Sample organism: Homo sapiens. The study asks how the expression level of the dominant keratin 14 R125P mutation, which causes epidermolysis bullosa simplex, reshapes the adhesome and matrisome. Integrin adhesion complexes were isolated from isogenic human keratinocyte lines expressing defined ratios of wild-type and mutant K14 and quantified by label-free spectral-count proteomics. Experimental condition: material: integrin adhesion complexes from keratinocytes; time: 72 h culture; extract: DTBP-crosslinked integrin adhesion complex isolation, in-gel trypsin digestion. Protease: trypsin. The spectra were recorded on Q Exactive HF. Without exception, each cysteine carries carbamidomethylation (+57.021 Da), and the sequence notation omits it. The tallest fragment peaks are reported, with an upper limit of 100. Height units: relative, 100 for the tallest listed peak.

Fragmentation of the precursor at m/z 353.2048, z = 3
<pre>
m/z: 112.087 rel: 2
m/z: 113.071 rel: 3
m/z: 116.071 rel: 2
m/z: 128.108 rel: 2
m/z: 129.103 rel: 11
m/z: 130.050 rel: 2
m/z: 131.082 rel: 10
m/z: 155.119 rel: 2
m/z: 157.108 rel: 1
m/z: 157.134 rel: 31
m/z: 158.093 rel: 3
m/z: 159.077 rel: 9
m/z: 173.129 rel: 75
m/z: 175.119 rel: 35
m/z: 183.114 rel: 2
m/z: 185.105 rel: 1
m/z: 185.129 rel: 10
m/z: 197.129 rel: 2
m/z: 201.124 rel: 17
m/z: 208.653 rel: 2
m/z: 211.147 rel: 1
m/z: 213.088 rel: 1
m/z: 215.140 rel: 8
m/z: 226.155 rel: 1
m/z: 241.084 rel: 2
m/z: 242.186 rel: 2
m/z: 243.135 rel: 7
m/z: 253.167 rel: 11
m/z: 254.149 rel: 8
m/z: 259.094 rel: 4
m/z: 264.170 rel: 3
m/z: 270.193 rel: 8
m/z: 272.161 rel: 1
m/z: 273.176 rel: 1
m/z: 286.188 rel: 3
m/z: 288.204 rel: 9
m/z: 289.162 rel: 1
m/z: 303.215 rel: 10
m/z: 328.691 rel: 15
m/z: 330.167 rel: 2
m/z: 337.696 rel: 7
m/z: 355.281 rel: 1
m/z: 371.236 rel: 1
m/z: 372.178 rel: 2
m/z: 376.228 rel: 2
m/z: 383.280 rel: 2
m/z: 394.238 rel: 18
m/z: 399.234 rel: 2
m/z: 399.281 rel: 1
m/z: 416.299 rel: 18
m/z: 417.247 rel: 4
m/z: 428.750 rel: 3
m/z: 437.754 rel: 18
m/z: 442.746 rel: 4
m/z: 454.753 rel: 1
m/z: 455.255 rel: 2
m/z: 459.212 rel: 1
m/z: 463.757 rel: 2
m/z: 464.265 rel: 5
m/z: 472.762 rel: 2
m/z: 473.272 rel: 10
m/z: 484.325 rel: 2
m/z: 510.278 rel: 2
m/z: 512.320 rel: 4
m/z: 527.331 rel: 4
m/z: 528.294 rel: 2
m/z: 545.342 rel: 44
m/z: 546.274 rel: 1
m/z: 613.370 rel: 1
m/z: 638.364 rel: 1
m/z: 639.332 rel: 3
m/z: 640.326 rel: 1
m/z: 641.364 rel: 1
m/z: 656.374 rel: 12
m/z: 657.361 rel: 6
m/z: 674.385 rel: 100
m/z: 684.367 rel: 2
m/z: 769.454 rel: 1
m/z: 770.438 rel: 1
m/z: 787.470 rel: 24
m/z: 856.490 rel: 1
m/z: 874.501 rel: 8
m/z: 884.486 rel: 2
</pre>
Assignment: LRIEEEIR
Reliability: 90%
PTMs: none
Calculated monoisotopic mass: 1056.5928 Da
Explained intensity: 14%
Bonds covered: 7 of 7
Precursor neutral mass: 1056.593 Da
Annotation: {"imm(R-NH3)": 112.087, "y1-H2O": 157.108, "y1-NH3": 158.093, "y1": 175.119, "b2-NH3": 253.167, "b2": 270.193, "y2": 288.204, "a3": 355.281, "b3": 383.280, "y3-H2O": 399.234, "y3": 417.247, "y7-H2O^2": 463.757, "y7^2": 472.762, "a4": 484.325, "b4": 512.320, "a5": 613.370, "b5": 641.364}